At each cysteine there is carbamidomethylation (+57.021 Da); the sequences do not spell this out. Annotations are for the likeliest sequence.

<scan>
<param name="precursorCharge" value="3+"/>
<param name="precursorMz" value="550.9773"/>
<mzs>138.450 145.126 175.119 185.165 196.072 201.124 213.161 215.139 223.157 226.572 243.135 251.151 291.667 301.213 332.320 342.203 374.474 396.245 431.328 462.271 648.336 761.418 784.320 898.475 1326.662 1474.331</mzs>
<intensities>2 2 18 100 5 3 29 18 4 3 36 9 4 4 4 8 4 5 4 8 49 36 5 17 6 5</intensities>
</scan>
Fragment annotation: 175.119 = y1+ | 462.271 = y4+ | 648.336 = y6+ | 761.418 = y7+ | 898.475 = y8+ | 213.161 = b2+ | 185.165 = a2+ | 201.124 = internal TV | 215.139 = internal LE-CO | 223.157 = internal HL-CO | 243.135 = internal LE | 251.151 = internal HL | 342.203 = internal VLE
Best candidate: LVLEVAQHLGESTVR [very likely]
Modifications: none
Formula: C72H123N21O23
Calculated monoisotopic mass: 1649.9101 Da
Mass error: +0.0 ppm
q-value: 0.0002
From protein: ATP synthase F(1) complex catalytic subunit beta, mitochondrial (Atp5f1b, P56480)
Stretches of unproven order: L1-V2, L3-Q7, G10-E11, S12-V14

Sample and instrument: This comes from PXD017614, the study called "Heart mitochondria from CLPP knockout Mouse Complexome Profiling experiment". Taxon: Mus musculus. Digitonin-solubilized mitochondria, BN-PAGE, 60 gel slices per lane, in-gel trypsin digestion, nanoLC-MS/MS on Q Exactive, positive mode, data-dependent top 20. Conditions of this sample: material: heart mitochondria; extract: digitonin, BN-PAGE gel slices. Protein cleavage by trypsin. These spectra were measured on Q Exactive. Where isotope peaks gave a fragment's charge, it was converted to its singly charged m/z.